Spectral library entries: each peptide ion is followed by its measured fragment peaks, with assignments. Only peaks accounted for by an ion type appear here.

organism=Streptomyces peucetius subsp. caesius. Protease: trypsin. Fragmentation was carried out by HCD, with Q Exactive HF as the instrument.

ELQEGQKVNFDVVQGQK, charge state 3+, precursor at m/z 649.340
147.113 37 <y1+>,
186.088 38 <int. GQ>,
215.139 100 <a2+>,
225.123 41 <b2-H2O+>,
258.109 27 <int. QE>,
297.119 18 <int. QEG-H2O>,
315.132 15 <int. QEG>,
315.168 55 <y3-NH3+>,
332.193 52 <y3+>,
353.182 54 <b3-H2O+>,
443.225 34 <y4-NH3+>,
460.252 28 <y4+>,
559.321 46 <y5+>,
658.391 39 <y6+>,
773.409 53 <y7+>,
920.480 28 <y8+>,
1034.524 45 <y9+>,
1133.598 36 <y10+>
Est. probability: 99%

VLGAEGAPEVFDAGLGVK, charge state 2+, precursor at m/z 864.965
120.081 13 <immonium F>,
129.066 10 <int. GA>,
129.103 55 <y1-H2O+>,
130.087 18 <y1-NH3+>,
147.113 27 <y1+>,
169.097 11 <int. AP>,
171.113 7 <int. LG>,
185.165 33 <a2+>,
201.087 8 <int. AE>,
213.160 19 <b2+>,
226.119 9 <int. GAP>,
227.103 14 <int. PE>,
228.135 12 <int. GLG>,
242.150 14 <int. LGA>,
246.182 16 <y2+>,
258.109 25 <int. GAE>,
270.181 31 <b3+>,
313.224 9 <a4+>,
315.130 9 <int. GAEG>,
326.171 15 <int. PEV>,
341.219 10 <b4+>,
357.178 9 <int. DAGL>,
371.193 8 <int. LGAE>,
473.310 15 <y5+>,
544.347 28 <y6+>,
566.299 8 <y11++>,
588.269 8 <int. PEVFD>,
598.326 11 <b7+>,
659.371 8 <y7+>,
806.444 15 <y8+>,
905.517 14 <y9+>,
1131.606 100 <y11+>,
1202.634 7 <y12+>,
1259.663 26 <y13+>,
1388.718 8 <y14+>,
1516.757 7 <y16+>
Est. probability: 99%

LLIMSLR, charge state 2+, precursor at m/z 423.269
86.097 100 <immonium L/I>,
158.092 2 <y1-NH3+>,
173.128 2 <int. SL-CO>,
175.119 10 <y1+>,
199.181 53 <a2+>,
201.124 2 <int. SL>,
227.175 18 <b2+>,
245.130 2 <y4-NH3++>,
271.177 2 <y2-NH3+>,
288.203 2 <y2+>,
314.153 1 <int. IMS-H2O>,
332.163 1 <int. IMS>,
358.210 2 <y3-NH3+>,
375.235 10 <y3+>,
489.255 2 <y4-NH3+>,
506.276 23 <y4+>,
602.334 1 <y5-NH3+>,
619.361 30 <y5+>,
732.446 4 <y6+>
Est. probability: 99%

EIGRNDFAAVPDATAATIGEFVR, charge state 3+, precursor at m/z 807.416
169.134 20 <int. VP-CO>,
173.093 16 <int. AT>,
175.119 26 <y1+>,
185.092 12 <int. PD-CO>,
197.128 19 <int. VP>,
213.087 43 <int. PD>,
215.139 14 <a2+>,
284.124 35 <int. PDA>,
385.172 14 <int. PDAT>,
421.255 11 <y3+>,
487.740 5 <b9++>,
550.295 9 <y4+>,
607.320 49 <y5+>,
667.314 6 <b6-H2O+>,
720.401 22 <y6+>,
821.452 39 <y7+>,
832.396 8 <b7+>,
892.488 48 <y8+>,
903.436 18 <b8+>,
946.475 18 <a9+>,
963.528 35 <y9+>,
974.469 79 <b9+>,
1045.542 41 <a10+>,
1064.573 23 <y10+>,
1073.537 100 <b10+>,
1135.620 20 <y11+>,
1250.632 10 <y12+>,
1285.617 8 <b12+>,
1329.670 11 <y13-H2O+>,
1347.695 62 <y13+>
Est. probability: 99%